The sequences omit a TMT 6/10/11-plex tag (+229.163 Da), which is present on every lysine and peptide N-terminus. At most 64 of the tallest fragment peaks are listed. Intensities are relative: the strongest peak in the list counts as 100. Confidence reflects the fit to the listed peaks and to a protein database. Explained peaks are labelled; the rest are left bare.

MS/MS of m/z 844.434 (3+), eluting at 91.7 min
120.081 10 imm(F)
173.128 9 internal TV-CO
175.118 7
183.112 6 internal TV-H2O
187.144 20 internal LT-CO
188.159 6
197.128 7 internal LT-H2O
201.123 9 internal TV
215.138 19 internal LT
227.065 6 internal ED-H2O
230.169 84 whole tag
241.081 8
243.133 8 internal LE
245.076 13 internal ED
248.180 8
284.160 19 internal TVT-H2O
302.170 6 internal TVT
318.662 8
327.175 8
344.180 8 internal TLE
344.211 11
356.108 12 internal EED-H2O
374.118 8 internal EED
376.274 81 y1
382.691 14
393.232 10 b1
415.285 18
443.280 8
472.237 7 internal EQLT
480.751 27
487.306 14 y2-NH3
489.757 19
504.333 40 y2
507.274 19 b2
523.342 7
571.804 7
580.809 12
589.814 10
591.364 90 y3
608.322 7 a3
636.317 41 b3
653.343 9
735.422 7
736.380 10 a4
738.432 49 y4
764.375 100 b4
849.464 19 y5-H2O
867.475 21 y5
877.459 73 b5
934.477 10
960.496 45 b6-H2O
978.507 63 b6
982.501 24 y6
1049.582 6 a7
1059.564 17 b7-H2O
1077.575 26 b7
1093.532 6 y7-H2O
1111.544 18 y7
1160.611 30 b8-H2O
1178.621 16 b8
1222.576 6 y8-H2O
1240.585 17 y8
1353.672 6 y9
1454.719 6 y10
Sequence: YNEQLTVTLEEDEFSQK [confident]
Elemental formula: C106[13C]8H177N23[15N]2O39; Matched intensity: 84%; Bonds covered: 16 of 16; Order not shown by the fragments: none

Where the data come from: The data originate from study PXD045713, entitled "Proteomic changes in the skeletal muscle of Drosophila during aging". The biological material was derived from Drosophila melanogaster. Experimental condition: run type: fraction series; strain: w1118; material: thorax (skeletal muscle), male; mixed conditions: age 1 week and 8 weeks; fraction: 4. The protease used was trypsin. These are HCD spectra acquired on Orbitrap Fusion.